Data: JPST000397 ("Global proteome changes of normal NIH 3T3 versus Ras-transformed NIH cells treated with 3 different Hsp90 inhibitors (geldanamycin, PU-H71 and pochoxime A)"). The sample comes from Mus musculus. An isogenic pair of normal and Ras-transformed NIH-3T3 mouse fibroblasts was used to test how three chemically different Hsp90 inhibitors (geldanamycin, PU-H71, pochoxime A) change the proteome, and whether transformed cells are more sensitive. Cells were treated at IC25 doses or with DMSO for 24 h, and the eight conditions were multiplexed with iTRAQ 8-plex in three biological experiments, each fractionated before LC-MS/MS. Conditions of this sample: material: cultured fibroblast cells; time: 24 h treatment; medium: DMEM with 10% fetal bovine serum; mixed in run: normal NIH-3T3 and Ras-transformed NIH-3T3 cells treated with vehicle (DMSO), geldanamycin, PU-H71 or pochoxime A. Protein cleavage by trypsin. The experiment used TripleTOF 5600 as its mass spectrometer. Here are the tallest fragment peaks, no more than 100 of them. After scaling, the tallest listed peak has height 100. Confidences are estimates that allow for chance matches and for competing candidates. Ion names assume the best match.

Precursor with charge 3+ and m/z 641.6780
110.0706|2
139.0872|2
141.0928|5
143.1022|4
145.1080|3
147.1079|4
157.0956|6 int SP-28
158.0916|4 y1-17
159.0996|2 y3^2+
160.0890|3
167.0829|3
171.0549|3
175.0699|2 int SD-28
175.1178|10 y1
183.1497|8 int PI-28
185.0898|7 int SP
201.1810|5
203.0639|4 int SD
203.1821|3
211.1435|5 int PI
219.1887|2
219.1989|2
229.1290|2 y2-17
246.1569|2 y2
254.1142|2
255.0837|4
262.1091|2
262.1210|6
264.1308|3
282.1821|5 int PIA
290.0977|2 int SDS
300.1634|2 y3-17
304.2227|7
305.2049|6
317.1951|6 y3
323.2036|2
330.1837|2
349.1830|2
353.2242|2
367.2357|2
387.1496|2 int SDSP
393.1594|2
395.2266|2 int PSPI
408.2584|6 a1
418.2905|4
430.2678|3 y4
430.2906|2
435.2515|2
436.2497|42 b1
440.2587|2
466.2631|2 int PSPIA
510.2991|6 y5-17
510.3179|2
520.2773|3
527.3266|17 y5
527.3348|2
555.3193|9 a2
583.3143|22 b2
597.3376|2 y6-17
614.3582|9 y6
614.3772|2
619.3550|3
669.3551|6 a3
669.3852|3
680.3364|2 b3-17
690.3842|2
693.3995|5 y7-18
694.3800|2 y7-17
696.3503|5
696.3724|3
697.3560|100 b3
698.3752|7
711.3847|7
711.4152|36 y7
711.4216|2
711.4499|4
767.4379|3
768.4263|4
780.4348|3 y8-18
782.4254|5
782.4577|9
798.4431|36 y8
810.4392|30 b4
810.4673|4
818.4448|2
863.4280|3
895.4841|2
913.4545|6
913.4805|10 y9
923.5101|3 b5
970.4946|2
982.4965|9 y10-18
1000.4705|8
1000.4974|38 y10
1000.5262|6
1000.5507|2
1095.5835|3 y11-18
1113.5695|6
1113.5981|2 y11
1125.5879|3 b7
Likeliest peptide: (+304.21)-MFNIISDSPSPIAAR, probability 0.99
Molecular formula: C78[13C]7H139N22[15N]O25S
Mass error: -6.1 ppm
Share of listed intensity explained: 71%
Backbone bonds with an ion: 14 of 14
Neutral mass: 1922.012 Da